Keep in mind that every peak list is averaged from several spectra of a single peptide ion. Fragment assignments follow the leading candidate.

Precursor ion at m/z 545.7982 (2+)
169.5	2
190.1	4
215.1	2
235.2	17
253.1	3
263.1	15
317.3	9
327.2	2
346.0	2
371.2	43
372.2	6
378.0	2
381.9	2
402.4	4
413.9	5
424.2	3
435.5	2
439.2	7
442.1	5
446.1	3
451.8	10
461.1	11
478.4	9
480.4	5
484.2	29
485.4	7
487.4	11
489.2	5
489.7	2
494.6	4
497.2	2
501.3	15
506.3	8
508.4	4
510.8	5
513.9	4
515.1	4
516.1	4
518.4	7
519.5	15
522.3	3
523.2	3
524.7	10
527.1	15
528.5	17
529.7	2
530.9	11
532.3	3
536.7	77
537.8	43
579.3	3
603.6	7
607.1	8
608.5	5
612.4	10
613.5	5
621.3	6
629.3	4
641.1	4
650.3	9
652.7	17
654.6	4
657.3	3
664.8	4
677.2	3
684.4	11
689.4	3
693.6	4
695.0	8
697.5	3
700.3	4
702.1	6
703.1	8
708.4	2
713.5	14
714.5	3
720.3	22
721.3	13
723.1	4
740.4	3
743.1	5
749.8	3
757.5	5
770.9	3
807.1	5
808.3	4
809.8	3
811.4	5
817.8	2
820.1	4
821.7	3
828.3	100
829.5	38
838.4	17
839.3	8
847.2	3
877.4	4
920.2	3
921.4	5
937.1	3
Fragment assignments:
y3 +PVR 371.2
y4 +L 484.2
y5 +Q 612.4
y6 +T 713.5
y7 +D 828.3
b2 +YV 263.1
b3 +D 378.0
b5 +TQ 607.1
b6 +L 720.3
y7-NH3 811.4
b4-H2O 461.1
a2 235.2
precursor-H2O^2 536.7
y3 isotope 372.2
y4 isotope 485.4
y5 isotope 613.5
y6 isotope 714.5
b6 isotope 721.3
ID: YVDTQLPVR (very strong, 99%)
Mods: none
Chemical formula: C49H79N13O15
Monoisotopic mass: 1089.5819 Da
Bonds covered: 5 of 8
Protein match: Protein YnjB (ynjB, P76223)
Position in protein: 126-134

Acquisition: Sample: Escherichia coli. The data were collected using CID fragmentation. Fragment tolerance: 0.5 m/z.